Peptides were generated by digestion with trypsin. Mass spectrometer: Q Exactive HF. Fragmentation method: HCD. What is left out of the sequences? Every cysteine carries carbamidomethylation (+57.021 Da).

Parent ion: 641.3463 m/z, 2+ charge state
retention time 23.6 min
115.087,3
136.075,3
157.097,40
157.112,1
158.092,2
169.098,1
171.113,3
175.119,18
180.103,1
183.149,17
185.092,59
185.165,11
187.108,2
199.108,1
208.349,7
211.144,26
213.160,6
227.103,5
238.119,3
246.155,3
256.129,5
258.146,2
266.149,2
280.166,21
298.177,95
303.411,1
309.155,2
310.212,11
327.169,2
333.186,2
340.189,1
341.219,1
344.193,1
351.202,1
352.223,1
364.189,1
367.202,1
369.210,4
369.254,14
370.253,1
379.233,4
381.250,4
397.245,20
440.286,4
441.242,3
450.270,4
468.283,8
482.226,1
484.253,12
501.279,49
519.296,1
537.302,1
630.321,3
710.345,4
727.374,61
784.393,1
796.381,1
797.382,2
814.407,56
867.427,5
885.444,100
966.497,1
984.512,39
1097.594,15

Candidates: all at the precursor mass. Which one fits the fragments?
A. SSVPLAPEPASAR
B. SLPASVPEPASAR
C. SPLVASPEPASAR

C. Matched fragment ions of the b and y series: 7 for A, 10 for B and 15 for C.

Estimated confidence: 0.99
Marked peaks:
175.119: y1
246.155: y2
333.186: y3
501.279: y5
630.321: y6
727.374: y7
364.189: y7++
814.407: y8
885.444: y9
984.512: y10
1097.594: y11
185.092: b2
298.177: b3
397.245: b4
468.283: b5
158.092: y1-NH3
484.253: y5-NH3
710.345: y7-NH3
797.382: y8-NH3
867.427: y9-H2O
966.497: y10-H2O
280.166: b3-H2O
379.233: b4-H2O
450.270: b5-H2O
537.302: b6-H2O
157.097: a2
440.286: a5
169.098: internal PA
171.113: internal VA
183.149: internal PL-CO
185.165: internal LV-CO
199.108: internal PE-CO
211.144: internal PL
213.160: internal LV
227.103: internal PE
238.119: internal ASP-H2O
256.129: internal ASP
258.146: internal VAS
310.212: internal PLV
327.169: internal PASA
381.250: internal PLVA
482.226: internal PEPAS